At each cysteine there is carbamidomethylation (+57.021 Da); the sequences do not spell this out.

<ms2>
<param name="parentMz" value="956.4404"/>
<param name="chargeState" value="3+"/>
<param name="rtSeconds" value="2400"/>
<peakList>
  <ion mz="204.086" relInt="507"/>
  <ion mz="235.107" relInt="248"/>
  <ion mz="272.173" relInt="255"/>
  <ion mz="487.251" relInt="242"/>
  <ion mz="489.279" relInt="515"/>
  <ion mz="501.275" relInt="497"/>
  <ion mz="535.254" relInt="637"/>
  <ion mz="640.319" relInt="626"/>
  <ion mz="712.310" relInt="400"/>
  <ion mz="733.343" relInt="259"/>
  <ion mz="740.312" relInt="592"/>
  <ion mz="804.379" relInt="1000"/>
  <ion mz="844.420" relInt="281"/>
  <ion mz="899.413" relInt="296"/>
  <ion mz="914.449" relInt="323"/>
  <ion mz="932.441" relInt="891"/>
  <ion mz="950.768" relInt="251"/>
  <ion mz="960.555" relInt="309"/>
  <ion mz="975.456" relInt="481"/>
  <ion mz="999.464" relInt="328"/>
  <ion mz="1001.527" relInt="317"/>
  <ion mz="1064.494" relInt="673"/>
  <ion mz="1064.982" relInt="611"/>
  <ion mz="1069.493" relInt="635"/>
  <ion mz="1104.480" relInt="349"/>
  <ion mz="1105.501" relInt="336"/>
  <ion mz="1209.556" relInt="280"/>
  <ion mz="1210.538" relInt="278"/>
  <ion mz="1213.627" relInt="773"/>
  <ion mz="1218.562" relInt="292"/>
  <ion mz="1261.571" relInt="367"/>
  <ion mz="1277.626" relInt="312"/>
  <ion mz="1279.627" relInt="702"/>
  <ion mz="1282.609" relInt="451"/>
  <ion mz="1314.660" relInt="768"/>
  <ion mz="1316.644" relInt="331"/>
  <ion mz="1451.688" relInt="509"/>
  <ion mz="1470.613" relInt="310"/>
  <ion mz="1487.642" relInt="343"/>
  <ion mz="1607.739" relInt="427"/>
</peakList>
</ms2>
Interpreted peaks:
mz,ion
489.279,y4
535.254,y9++
640.319,y11++
733.343,y6
740.312,b9
804.379,y7
914.449,y8-H2O
932.441,y8
950.768,prec-NH3+++
1064.494,y19++
1069.493,y9
1209.556,y23-H2O++
1218.562,y23++
1279.627,y11
1282.609,y25++
1487.642,b16
Proposed peptide: TAMGAGGGHPEAFESSTPLHQAEDSQVR (probable)
Modifications: none
Elemental formula: C119H183N37O44S
Precursor mass error: +1.9 ppm
Share of listed intensity explained: 47%
Bond coverage: 10 of 27
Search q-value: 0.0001
Residues whose order the peaks leave open: T1-M3, G4-A5, G6-H9, P10-S16, P18-L19, E23-D24, S25-R28

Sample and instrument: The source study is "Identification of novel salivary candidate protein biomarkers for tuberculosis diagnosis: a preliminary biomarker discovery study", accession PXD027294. Biological source: Homo sapiens. Recorded for this sample: material: saliva. Protease for the digest: trypsin. Fragment spectra were generated by HCD and measured on Q Exactive.